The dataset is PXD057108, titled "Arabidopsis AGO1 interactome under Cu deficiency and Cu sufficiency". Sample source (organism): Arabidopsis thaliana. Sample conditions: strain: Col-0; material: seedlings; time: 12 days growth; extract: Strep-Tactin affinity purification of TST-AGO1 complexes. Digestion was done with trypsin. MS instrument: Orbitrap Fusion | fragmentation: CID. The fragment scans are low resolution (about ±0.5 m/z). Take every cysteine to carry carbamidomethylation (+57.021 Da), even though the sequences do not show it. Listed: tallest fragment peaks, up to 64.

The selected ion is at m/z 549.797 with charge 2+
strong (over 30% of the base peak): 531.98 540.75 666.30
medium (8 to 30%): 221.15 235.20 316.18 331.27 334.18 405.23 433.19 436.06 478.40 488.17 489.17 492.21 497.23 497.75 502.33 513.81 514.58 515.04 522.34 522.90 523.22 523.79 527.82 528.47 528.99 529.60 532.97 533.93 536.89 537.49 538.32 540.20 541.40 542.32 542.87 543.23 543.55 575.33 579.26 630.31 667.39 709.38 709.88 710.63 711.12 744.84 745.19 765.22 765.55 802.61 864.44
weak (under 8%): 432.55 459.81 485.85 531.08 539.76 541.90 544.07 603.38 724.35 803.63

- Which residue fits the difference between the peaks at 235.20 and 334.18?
  For a gap of 98.98, the match is valine (V), with residue mass 99.07.

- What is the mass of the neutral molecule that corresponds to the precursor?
  Take the m/z, subtract 1.00728, multiply what remains by 2, and you get 1097.579 Da.

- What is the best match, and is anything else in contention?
  #1 FSVVSTFPSK, near certain, 99%

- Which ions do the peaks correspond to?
    235.20 b2
  316.18 b3-H2O
  331.27 y3
  334.18 b3
  405.23 a4
  433.19 b4
  540.75 precursor-H2O²⁺
  579.26 y5
  603.38 b6-H2O
  666.30 y6
  667.39 y6+i
  864.44 y8

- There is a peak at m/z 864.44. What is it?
  Peak at m/z 864.44, assigned y8: the last 8 residues (VVSTFPSK), charge 1+.

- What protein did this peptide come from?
  Peroxisomal ATPase PEX1 (PEX1, Q9FNP1), residues 158 to 167; number of other genes with the same peptide: 3.

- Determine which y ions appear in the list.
  y3, y5, y6 and y8.